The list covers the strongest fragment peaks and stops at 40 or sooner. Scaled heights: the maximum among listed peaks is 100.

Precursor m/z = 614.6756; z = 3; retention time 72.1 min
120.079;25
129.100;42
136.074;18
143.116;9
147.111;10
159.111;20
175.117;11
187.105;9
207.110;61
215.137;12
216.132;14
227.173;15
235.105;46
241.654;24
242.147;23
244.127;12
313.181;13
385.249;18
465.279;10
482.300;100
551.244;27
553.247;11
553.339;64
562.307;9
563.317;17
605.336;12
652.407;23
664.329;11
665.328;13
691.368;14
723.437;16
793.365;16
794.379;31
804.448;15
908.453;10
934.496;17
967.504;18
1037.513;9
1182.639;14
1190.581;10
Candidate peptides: {"SFLQAISKDEAVAPPLR": "near certain, 99%"}
PTMs: none
Calculated mass: 1841.0047 Da
Intensity explained: 61%
Bond coverage: 9 of 16
Precursor neutral mass: 1841.005 Da
Annotation: Imm-F = 120.079, y1 = 175.117, a2 = 207.110, int. SK = 216.132, b2 = 235.105, y4++ = 241.654, int. LQ = 242.147, int. KD = 244.127, int. LQA = 313.181, y3 = 385.249, y4-NH3 = 465.279, y4 = 482.300, y5 = 553.339, y6 = 652.407, y7 = 723.437, y15++ = 804.448, y9 = 967.504, y11 = 1182.639, b11 = 1190.581

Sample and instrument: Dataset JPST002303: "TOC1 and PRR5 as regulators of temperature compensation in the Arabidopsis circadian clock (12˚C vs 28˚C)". The sample under study is from Arabidopsis thaliana. Protease: trypsin. Setup: Orbitrap Exploris 480, HCD.